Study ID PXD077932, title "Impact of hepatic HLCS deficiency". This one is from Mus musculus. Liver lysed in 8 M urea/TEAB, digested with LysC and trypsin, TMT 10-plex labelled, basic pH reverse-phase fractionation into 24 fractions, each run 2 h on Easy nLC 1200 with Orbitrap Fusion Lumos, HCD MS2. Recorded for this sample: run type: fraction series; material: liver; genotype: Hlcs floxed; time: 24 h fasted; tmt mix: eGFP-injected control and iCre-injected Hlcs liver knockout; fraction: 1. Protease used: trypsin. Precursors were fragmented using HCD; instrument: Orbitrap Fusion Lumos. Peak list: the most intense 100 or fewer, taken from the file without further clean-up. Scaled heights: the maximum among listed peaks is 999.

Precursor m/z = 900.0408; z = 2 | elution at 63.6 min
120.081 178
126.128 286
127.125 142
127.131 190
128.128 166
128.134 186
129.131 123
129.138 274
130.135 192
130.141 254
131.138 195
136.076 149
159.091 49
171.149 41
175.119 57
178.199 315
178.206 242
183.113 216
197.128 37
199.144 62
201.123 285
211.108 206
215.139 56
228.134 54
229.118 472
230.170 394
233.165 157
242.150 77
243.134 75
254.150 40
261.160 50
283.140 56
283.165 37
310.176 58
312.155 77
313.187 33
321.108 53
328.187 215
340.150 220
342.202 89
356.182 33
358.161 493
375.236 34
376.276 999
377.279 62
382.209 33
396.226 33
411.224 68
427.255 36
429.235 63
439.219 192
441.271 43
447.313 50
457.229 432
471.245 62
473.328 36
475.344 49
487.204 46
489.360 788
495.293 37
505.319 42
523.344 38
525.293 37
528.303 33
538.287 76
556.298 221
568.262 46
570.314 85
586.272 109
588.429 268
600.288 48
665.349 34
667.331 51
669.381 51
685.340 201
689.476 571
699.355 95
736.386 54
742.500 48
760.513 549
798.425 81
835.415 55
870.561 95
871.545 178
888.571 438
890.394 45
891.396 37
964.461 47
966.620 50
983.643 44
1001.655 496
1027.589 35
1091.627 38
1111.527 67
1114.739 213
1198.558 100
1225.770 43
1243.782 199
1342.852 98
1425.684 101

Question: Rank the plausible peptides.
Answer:
1) EVEVVEIIQATVIK(tmt) (99%)

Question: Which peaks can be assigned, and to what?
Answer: 376.276 y1 | 489.360 y2 | 689.476 y4 | 760.513 y5 | 1001.655 y7 | 358.161 b3 | 229.118 b2 | 888.571 y6 | 457.229 b4 | 230.170 whole tag | 126.128 tag reporter | 201.123 a2 | 129.138 tag reporter | 588.429 y3 | 130.141 tag reporter | 556.298 b5 | 340.150 b3-H2O | 328.187 internal VEV | 1114.739 y8 | 211.108 b2-H2O | 685.340 b6 | 1243.782 y9 | 131.138 tag reporter | 439.219 b4-H2O | 130.135 tag reporter | 127.131 tag reporter | 128.134 tag reporter | 871.545 y6-NH3 | 128.128 tag reporter | 127.125 tag reporter | 129.131 tag reporter | 1342.852 y10 | 870.561 y6-H2O | 342.202 internal VEI | 798.425 b7 | 242.150 internal IQ | 538.287 b5-H2O | 243.134 internal EI | 429.235 a4 | 377.279 y1 M+1 | 199.144 internal VV | 310.176 internal VEV-H2O | 215.139 internal EI-CO | 667.331 b6-H2O | 742.500 y5-H2O | 983.643 y7-H2O | 441.271 internal VVEI | 1225.770 y9-H2O | 171.149 internal VV-CO | 427.255 internal VEVV | 528.303 a5 | 313.187 internal IQA

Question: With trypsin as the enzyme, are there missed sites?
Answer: No missed cleavages.